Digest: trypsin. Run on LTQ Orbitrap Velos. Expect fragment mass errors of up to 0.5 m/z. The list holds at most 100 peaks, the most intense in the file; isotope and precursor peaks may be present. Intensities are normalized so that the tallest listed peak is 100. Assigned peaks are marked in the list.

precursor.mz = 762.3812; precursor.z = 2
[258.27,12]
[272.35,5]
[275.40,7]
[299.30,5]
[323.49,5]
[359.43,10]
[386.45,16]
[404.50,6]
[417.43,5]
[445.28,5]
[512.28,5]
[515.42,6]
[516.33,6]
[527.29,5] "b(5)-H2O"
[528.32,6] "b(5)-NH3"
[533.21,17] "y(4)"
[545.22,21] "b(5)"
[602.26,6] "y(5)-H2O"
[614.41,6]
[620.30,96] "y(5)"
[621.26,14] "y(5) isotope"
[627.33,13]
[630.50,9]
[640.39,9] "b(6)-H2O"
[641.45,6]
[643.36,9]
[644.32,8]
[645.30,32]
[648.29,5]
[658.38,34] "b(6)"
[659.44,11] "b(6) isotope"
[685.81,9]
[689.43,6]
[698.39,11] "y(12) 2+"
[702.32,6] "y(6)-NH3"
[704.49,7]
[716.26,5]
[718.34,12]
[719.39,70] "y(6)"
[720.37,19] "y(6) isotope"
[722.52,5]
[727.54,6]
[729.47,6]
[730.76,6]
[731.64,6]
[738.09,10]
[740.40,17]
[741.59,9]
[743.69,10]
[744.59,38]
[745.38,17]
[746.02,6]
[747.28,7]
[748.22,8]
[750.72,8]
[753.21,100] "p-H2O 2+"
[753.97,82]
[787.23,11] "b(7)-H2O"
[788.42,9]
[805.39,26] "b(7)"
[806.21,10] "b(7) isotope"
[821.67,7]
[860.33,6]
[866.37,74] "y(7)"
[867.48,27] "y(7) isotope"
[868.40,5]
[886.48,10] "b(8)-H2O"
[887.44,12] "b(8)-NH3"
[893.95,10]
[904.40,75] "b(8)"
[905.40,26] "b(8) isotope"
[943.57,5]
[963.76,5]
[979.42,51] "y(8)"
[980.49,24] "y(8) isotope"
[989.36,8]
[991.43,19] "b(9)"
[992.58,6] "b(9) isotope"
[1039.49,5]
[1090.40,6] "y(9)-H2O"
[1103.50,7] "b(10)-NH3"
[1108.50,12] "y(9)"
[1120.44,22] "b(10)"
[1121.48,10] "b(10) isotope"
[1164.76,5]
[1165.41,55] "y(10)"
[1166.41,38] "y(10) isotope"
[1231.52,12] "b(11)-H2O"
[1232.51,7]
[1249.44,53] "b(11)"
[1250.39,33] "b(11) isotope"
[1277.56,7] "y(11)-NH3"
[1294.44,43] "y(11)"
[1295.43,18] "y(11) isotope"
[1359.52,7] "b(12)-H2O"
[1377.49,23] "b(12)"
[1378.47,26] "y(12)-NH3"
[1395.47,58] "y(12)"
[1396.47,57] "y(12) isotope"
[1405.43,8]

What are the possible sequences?
KTEGELFVSEEQK - very strong, 99%